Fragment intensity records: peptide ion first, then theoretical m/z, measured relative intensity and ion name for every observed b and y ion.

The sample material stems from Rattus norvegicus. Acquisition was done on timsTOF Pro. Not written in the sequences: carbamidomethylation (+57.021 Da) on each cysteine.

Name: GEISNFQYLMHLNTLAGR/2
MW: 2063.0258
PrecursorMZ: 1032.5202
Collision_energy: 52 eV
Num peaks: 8
631.35 81 y6
744.44 86 y7
776.36 48 b7
881.50 100 y8
1012.54 76 y9
1125.62 46 y10
1320.60 42 b11
1433.69 39 b12

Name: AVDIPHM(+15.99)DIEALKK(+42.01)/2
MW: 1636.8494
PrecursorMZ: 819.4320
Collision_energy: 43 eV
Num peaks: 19
286.14 59 b3
317.22 45 y2
399.22 28 b4
430.30 35 y3
496.28 100 b5
501.34 23 y4
630.38 39 y5
633.34 46 b6
743.47 66 y6
780.37 34 b7
858.49 66 y7
895.40 34 b8
1005.53 25 y8
1008.48 28 b9
1137.52 29 b10
1142.59 22 y9
1208.56 34 b11
1239.64 25 y10
1321.65 8 b12

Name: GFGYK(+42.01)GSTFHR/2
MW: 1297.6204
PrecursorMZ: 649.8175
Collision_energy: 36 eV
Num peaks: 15
205.10 13 b2
262.12 7 b3
312.18 11 y2
425.18 11 b4
459.25 17 y3
560.29 16 y4
595.29 11 b5
647.33 15 y5
704.35 100 y6
840.39 8 b8
874.45 25 y7
987.46 3 b9
1037.52 3 y8
1094.54 15 y9
1124.52 2 b10

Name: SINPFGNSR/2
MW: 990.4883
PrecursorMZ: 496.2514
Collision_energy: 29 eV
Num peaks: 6
315.17 92 b3
376.19 42 y3
433.22 63 y4
580.28 50 y5
677.34 100 y6
791.38 35 y7

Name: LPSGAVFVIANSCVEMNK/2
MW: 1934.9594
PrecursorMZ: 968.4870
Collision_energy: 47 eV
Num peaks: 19
355.20 23 b4
426.23 74 b5
521.24 41 y4
525.30 48 b6
620.31 52 y5
672.37 63 b7
771.44 80 b8
780.34 25 y6
867.37 33 y7
884.52 62 b9
955.56 100 b10
981.41 18 y8
1052.45 51 y9
1156.64 41 b12
1165.53 20 y10
1264.60 10 y11
1411.67 74 y12
1510.74 52 y13
1544.78 34 b15

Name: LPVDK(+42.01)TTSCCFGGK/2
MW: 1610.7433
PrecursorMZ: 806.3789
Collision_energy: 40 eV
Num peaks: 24
204.13 24 y2
211.14 52 b2
261.16 55 y3
310.21 51 b3
408.22 59 y4
425.24 75 b4
568.25 73 y5
595.34 70 b5
696.39 90 b6
728.29 74 y6
797.44 24 b7
815.32 64 y7
884.47 19 b8
916.37 99 y8
1017.41 100 y9
1044.50 11 b9
1187.52 64 y10
1204.53 9 b10
1302.55 38 y11
1351.60 10 b11
1401.61 19 y12
1408.62 6 b12
1465.65 14 b13
1498.67 8 y13

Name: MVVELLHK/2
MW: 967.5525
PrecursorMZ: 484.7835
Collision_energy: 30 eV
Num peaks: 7
284.17 29 y2
397.26 27 y3
510.34 19 y4
639.38 35 y5
738.45 100 y6
822.45 20 b7
837.52 17 y7

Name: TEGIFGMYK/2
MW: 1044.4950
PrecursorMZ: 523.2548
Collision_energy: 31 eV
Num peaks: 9
231.10 74 b2
288.12 92 b3
310.18 22 y2
441.22 48 y3
498.24 82 y4
645.31 100 y5
758.39 42 y6
815.41 42 y7
944.45 30 y8

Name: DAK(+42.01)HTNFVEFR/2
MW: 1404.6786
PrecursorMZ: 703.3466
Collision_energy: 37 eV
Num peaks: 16
322.19 26 y2
357.18 27 b3
451.23 68 y3
494.24 32 b4
550.30 38 y4
595.28 29 b5
697.37 41 y5
709.33 22 b6
811.41 41 y6
856.39 21 b7
912.46 100 y7
955.46 28 b8
1049.52 46 y8
1084.51 25 b9
1219.62 23 y9
1231.57 16 b10